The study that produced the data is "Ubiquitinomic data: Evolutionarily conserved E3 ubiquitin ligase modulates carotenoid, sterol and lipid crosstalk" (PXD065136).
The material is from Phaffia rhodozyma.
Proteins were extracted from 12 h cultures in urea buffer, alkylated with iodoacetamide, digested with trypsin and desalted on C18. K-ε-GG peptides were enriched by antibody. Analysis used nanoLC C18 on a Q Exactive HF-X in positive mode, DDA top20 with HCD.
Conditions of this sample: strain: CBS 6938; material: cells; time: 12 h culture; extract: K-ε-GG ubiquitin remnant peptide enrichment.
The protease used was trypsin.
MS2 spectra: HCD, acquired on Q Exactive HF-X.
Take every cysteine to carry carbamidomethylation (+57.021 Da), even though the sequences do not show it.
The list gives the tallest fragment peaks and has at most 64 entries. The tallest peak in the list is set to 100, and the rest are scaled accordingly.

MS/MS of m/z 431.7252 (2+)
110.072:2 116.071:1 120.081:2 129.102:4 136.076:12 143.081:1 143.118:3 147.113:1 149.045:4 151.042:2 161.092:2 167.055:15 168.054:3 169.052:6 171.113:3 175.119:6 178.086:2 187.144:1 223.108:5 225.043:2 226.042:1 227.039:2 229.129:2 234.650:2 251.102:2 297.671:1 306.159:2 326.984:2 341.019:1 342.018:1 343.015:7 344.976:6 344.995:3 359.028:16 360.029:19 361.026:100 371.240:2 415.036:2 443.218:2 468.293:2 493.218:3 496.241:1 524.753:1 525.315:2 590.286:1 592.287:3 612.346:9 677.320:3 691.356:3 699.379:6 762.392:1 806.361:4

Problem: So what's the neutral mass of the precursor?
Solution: Applying (m/z − 1.00728) × 2 yields 861.436 Da.

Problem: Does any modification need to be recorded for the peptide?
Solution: The answer is no.

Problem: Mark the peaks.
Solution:
| m/z | ion |
|---|---|
| 175.119 | y1 |
| 371.240 | y3 |
| 468.293 | y4 |
| 234.650 | y4²⁺ |
| 525.315 | y5 |
| 612.346 | y6 |
| 699.379 | y7 |
| 251.102 | b2 |
| 297.671 | y6-H2O²⁺ |
| 223.108 | a2 |
| 136.076 | immonium Y |

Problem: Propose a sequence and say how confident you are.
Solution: YSSGPPVR (very high, 99%)

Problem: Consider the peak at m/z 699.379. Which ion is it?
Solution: You are looking at y7 at m/z 699.379, which corresponds to the last 7 residues (SSGPPVR), charge 1+.